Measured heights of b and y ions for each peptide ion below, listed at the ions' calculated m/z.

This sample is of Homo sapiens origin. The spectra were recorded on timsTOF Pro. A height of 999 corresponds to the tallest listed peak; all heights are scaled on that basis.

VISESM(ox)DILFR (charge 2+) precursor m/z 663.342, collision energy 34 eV
213.160	630	b2
300.192	297	b3
322.187	220	y2
429.234	125	b4
435.271	416	y3
548.355	202	y4
663.382	303	y5
810.418	149	y6
897.450	999	y7
1026.492	125	y8
1113.525	410	y9
1226.609	446	y10

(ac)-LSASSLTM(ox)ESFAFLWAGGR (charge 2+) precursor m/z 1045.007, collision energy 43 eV
243.134	699	b2
289.162	377	y3
314.171	899	b3
360.199	877	y4
401.203	111	b4
488.235	444	b5
546.278	533	y5
601.319	455	b6
659.362	999	y6
702.367	278	b7
806.431	688	y7
849.402	111	b8
877.468	655	y8
978.445	455	b9
1024.536	111	y9
1065.477	721	b10
1111.568	244	y10
1212.545	111	b11
1240.611	733	y11
1283.582	511	b12
1387.646	255	y12
1430.651	255	b13
1488.694	233	y13

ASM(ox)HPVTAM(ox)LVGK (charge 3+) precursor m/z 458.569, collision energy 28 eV
204.134	941	y2
303.203	368	y3
306.112	528	b3
406.192	884	b8 2+
416.287	769	y4
443.171	299	b4
534.797	115	y10 2+
540.224	999	b5
563.322	505	y5
634.359	562	y6
639.292	471	b6
735.407	632	y7
740.340	517	b7
811.377	838	b8
834.475	138	y8
931.528	735	y9
958.412	562	b9

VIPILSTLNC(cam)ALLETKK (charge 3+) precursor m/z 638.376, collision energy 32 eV
275.208	391	y2
366.237	657	y6 2+
376.255	233	y3
401.755	157	y7 2+
423.297	418	b4
481.771	337	y8 2+
505.298	152	y4
538.792	532	y9 2+
618.382	407	y5
645.858	304	y11 2+
689.374	451	y12 2+
731.466	619	y6
745.916	999	y13 2+
802.458	304	y14 2+
802.503	130	y7
850.984	168	y15 2+
962.534	60	y8
1076.577	92	y9
1189.661	342	y10
1377.741	337	y12

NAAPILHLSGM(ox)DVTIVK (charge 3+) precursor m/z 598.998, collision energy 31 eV
246.181	627	y2
257.124	872	b3
359.265	776	y3
411.225	563	y7 2+
460.313	563	y4
539.794	648	y10 2+
559.381	138	y5
608.324	680	y11 2+
664.866	797	y12 2+
674.408	457	y6
721.408	617	y13 2+
769.934	861	y14 2+
805.453	872	y15 2+
821.444	489	y7
840.971	553	y16 2+
878.465	999	y8
965.497	213	y9
1078.581	276	y10
1215.640	128	y11

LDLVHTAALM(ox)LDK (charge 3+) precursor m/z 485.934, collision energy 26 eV
229.118	528	b2
262.140	603	y2
289.668	659	b5 2+
342.202	688	b3
375.224	773	y3
467.771	877	b9 2+
508.266	811	y9 2+
522.259	528	y4
614.342	650	y11 2+
635.343	452	y5
671.855	999	y12 2+
706.380	471	y6
777.417	556	y7
821.452	594	b8
878.465	858	y8
1015.524	659	y9
1081.571	396	b10

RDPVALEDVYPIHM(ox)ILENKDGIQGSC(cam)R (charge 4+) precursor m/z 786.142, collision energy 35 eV
272.135	380	b2
326.692	211	b6 2+
369.188	856	b3
391.214	707	b7 2+
422.182	428	y3
448.727	537	b8 2+
468.257	340	b4
479.203	415	y4
498.261	646	b9 2+
510.748	530	y9 2+
539.294	489	b5
567.770	605	y10 2+
579.793	442	b10 2+
607.262	748	y5
652.378	258	b6
688.833	367	y12 2+
720.346	360	y6
745.375	401	y13 2+
753.391	374	b13 2+
777.367	544	y7
781.420	184	b7
818.893	163	y14 2+
826.909	156	b14 2+
883.451	442	b15 2+
887.422	292	y15 2+
892.394	510	y8
896.447	292	b8
939.993	170	b16 2+
943.964	387	y16 2+
992.491	999	y17 2+
995.516	156	b9
1004.514	292	b17 2+
1020.489	245	y9
1061.536	462	b18 2+
1074.022	693	y18 2+
1125.583	190	b19 2+
1134.532	136	y10
1158.579	632	b10
1183.096	150	b20 2+
1211.607	170	b21 2+
1245.591	394	y21 2+
1360.689	299	b24 2+
1376.659	347	y12